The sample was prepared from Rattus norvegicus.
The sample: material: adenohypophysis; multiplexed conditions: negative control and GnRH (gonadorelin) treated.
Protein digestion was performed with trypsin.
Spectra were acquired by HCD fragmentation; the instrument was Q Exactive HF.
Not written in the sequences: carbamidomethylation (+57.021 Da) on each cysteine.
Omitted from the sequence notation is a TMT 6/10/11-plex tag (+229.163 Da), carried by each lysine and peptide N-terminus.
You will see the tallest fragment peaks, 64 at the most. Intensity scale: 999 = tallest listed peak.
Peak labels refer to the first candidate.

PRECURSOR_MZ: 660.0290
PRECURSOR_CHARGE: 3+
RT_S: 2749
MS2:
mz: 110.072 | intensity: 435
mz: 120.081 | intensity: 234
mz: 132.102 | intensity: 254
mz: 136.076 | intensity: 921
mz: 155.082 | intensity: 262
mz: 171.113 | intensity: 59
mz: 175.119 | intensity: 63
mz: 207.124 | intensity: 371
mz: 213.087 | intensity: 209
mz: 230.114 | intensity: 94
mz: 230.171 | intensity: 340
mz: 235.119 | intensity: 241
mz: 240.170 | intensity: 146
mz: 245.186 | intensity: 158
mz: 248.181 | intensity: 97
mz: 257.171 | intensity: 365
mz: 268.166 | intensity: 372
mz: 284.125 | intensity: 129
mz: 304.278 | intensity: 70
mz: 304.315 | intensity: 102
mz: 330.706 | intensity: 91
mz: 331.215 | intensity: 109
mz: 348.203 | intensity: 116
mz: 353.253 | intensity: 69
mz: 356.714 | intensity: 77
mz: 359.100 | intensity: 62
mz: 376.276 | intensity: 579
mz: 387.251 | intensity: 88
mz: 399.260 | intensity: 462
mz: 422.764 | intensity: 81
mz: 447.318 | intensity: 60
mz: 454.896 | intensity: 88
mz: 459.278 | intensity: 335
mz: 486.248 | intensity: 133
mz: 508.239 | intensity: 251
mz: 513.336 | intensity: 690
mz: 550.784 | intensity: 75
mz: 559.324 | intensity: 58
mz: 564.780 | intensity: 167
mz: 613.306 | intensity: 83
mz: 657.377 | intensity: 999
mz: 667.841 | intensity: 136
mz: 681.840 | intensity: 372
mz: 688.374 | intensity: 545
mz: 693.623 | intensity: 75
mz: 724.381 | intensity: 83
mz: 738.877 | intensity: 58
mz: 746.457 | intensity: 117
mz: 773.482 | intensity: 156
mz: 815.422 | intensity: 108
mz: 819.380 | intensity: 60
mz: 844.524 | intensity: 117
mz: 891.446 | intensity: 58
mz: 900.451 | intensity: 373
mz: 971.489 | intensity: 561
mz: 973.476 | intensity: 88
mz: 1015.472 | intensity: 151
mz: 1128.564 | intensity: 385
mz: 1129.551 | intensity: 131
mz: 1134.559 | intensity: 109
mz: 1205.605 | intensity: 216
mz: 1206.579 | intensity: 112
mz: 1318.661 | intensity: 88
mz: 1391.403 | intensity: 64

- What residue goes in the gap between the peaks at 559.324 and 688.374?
  The two peaks differ by 129.050; this matches glutamate (E), residue mass 129.043.

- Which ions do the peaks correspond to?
  376.276 (y1) | 513.336 (y2) | 257.171 (y2²⁺) | 330.706 (y3²⁺) | 773.482 (y4) | 387.251 (y4²⁺) | 844.524 (y5) | 422.764 (y5²⁺) | 559.324 (b3) | 688.374 (b4) | 900.451 (b6) | 971.489 (b7) | 1134.559 (b8) | 1205.605 (b9) | 1318.661 (b10) | 331.215 (a1) | 213.087 (internal PD) | 284.125 (internal PDA) | 110.072 (H immonium) | 120.081 (F immonium) | 136.076 (Y immonium) | 230.171 (intact tag)

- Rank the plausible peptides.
  ESLEPDAYALFHK
Probability: 99%

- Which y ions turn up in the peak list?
  y1, y2, y3, y4 and y5.

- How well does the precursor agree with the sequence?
  The m/z calculates to 660.0277, so the error is +1.9 ppm.

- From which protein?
  RBR-type E3 ubiquitin transferase (Rnf31, E9PU29), residues 761 to 773.